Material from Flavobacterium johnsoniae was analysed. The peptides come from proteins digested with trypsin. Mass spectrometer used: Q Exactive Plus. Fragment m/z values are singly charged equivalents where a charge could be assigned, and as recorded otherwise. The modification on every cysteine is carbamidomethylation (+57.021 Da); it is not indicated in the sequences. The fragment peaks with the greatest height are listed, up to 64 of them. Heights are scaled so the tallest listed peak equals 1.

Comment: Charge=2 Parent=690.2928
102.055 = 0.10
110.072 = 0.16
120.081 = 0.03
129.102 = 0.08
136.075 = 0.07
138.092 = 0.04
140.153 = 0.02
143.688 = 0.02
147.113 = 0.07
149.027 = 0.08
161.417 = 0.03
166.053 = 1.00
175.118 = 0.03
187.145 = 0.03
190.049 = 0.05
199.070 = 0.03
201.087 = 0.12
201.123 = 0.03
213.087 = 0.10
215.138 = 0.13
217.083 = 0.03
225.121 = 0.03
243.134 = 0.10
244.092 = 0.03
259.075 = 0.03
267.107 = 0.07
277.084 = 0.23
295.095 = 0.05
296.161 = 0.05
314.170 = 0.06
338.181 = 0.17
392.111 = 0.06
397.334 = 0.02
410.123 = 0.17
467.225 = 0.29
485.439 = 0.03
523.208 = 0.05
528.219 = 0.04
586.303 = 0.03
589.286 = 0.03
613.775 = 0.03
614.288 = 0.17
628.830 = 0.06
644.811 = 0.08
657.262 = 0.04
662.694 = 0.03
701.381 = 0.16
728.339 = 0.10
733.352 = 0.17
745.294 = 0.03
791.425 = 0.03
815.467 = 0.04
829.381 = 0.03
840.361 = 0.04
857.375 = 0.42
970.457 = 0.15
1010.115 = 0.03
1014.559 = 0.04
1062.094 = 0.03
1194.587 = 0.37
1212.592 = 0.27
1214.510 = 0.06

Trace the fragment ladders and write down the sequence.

The 2+ precursor ion, m/z 690.2928, has neutral mass 1378.571 Da.

The y series is read from the C-terminus and starts from water plus a proton (19.018):
y1 166.053: +147.035 = M(+15.99)
y2 295.095: +129.042 = E
y3 410.123: +115.028 = maybe D
y4 523.208: +113.085 = L/I
Taking the last y ion from MH+ leaves 856.37 = a gap, left open

b series, read from the N-terminus, starting from a proton (1.007):
b2 201.123: +200.116 = a gap that may be L/I + S, or T + V (this step gives no order)
b3 338.181: +137.058 = H
b4 467.225: +129.044 = E
b5 614.288: +147.063 = F
b6 728.339: +114.051 = N
b7 857.375: +129.036 = E
b8 970.457: +113.082 = L/I
b10 1214.510: +244.053 = a gap that may be D + E (this step gives no order)
From the last b ion to the whole peptide (MH+, less water): 147.06 = M(+15.99)

Together the steps give [200.116 Da]HEFNEL[115.028 Da]EM[+15.9949], with each open stretch written as its mass. Any L could be I.

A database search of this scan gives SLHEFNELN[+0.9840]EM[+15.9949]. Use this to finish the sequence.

200.116 = SL (calculated 200.116)
115.028 = N[+0.9840] (calculated 115.027)
The peptide's calculated mass is 1378.571 Da.

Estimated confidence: very strong, 99%
Peak annotations: 102.055 = immonium E; 110.072 = immonium H; 120.081 = immonium F; 166.053 = y1; 201.123 = b2; 215.138 = int. EL-CO; 225.121 = int. EL-H2O; 243.134 = int. EL; 244.092 = int. NE; 267.107 = int. HE; 277.084 = y2-H2O; 295.095 = y2; 338.181 = b3; 392.111 = y3-H2O; 410.123 = y3; 467.225 = b4; 523.208 = y4; 528.219 = int. HEFN; 614.288 = b5; 728.339 = b6; 829.381 = a7; 840.361 = b7-NH3; 857.375 = b7; 970.457 = b8; 1214.510 = b10